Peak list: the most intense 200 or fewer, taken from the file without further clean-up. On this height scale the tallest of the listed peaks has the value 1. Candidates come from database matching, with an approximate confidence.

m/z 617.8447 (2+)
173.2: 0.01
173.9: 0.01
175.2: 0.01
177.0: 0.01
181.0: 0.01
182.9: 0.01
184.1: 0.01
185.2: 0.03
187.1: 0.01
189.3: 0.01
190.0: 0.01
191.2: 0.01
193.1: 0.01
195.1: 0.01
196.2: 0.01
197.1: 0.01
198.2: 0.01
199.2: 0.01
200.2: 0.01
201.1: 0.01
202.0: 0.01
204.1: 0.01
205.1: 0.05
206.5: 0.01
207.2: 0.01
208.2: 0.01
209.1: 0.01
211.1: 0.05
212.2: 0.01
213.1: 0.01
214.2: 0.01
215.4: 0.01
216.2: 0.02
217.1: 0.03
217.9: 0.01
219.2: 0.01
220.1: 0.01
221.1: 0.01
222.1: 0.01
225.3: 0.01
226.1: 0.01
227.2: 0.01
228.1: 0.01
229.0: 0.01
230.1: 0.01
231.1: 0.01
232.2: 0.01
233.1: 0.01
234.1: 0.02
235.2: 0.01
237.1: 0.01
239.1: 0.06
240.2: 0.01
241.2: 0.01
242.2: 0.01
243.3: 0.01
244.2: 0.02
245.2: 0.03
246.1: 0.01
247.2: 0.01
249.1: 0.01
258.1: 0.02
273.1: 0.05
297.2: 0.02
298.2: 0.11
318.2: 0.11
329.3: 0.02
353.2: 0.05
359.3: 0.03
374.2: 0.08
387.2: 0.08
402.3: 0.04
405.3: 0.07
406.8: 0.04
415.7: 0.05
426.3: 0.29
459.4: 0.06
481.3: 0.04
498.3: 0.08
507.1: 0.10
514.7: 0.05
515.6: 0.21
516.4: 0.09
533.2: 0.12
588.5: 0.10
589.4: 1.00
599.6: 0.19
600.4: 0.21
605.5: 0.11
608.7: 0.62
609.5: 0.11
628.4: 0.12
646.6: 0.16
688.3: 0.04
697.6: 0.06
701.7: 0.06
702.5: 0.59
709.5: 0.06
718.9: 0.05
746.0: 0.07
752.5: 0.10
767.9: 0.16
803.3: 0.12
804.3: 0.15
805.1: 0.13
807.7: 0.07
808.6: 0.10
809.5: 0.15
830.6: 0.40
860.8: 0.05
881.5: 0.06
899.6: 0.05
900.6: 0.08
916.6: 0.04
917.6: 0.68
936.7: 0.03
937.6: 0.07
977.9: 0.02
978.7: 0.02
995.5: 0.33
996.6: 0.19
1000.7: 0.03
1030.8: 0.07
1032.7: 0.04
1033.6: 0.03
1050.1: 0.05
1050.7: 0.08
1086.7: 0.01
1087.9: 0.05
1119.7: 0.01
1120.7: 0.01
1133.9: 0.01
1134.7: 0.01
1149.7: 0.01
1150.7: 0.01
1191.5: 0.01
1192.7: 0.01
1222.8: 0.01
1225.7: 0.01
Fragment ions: 185.2 is y1 +R(+10.01), 298.2 is y2 +L, 426.3 is y3 +Q, 589.4 is y4 +Y, 702.5 is y5 +L, 830.6 is y6 +Q, 917.6 is y7 +S, 459.4 is y7++, 205.1 is b2 +FG, 318.2 is b3 +L, 405.3 is b4 +S, 533.2 is b5 +Q, 646.6 is b6 +L, 809.5 is b7 +Y, 937.6 is b8 +Q, 1050.7 is b9 +L, 899.6 is y7-H2O, 900.6 is y7-NH3, 507.1 is y8-H2O++, 387.2 is b4-H2O, 628.4 is b6-H2O, 1032.7 is b9-H2O, 608.7 is precursor-H2O++
Top hit: FGLSQLYQLR(+10.01)
Chance of being right: 0.99
Competing matches: none
PTMs: a heavy SILAC label on R10
Molecular formula: C51[13C]6H89N11[15N]4O15
Calculated monoisotopic mass: 1233.6745 Da
Matched intensity: 54%
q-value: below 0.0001
Protein match: Transcription-repair-coupling factor (mfd, Q99WA0)
Species: Staphylococcus aureus

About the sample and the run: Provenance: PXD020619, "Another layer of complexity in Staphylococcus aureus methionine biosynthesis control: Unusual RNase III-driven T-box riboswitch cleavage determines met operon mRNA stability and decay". The sample was taken from Staphylococcus aureus subsp. aureus str. Newman. Sample conditions: strain: Newman; material: cells; medium: chemically defined medium without methionine; treatment: methionine addition after methionine deprivation; dose: 10 mM methionine. Proteins were cut into peptides with trypsin. Fragment tolerance: 0.5 m/z.